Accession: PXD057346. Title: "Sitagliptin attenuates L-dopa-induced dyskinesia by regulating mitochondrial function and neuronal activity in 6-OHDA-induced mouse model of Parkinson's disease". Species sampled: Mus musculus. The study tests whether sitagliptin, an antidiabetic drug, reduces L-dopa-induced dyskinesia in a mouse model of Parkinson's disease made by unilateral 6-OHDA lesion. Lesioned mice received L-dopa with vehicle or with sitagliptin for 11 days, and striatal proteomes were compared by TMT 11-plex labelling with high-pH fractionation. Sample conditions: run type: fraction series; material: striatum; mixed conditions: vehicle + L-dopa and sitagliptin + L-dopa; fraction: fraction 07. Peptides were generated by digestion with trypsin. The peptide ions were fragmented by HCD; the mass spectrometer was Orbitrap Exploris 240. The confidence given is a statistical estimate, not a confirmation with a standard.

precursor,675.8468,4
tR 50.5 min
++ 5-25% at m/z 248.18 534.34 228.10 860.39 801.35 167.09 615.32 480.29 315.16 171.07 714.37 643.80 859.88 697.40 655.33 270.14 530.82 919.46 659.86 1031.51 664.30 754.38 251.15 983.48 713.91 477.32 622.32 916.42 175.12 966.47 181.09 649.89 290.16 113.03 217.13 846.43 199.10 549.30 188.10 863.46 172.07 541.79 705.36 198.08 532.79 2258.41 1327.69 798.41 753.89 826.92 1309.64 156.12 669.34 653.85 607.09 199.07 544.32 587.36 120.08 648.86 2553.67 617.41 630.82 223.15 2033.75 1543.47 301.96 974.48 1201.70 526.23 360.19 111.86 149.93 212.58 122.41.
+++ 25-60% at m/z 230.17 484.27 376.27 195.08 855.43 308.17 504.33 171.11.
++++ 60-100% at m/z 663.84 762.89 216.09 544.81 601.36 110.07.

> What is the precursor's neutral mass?
2699.358 Da. Working: subtract the proton mass 1.00728 from the m/z, then multiply by 4.

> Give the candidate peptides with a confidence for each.
TNVLGHLQQGGAPTPFDRNYGTK(tmt) (secure, 99%)

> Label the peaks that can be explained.
y1 at 376.27, y2 at 477.32, y3 at 534.34, y4 at 697.40, y6^2+ at 484.27, y7^2+ at 541.79, y8^2+ at 615.32, y9^2+ at 663.84, y10^2+ at 714.37, y11^2+ at 762.89, y12^2+ at 798.41, y13^2+ at 826.92, y14^2+ at 855.43, y15^2+ at 919.46, y16^2+ at 983.48, b2 at 216.09, b3 at 315.16, b6 at 622.32, b8 at 863.46, y9-NH3 at 1309.64, y9-NH3^2+ at 655.33, y10-H2O^2+ at 705.36, y11-H2O^2+ at 753.89, y11-NH3^2+ at 754.38, b2-H2O at 198.08, b2-NH3 at 199.07, b8-NH3 at 846.43, b10-NH3 at 1031.51, a2 at 188.10, internal GH-CO at 167.09, internal LG at 171.11, internal PT-H2O at 181.09, internal GH at 195.08, internal PT at 199.10, internal HL-CO at 223.15, internal HL at 251.15, internal APT at 270.14, internal LGH at 308.17, immonium H at 110.07, immonium F at 120.08, tag ion at 230.17

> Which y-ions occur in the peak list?
y1, y2, y3, y4, y6, y7, y8, y9, y10, y11, y12, y13, y14, y15 and y16.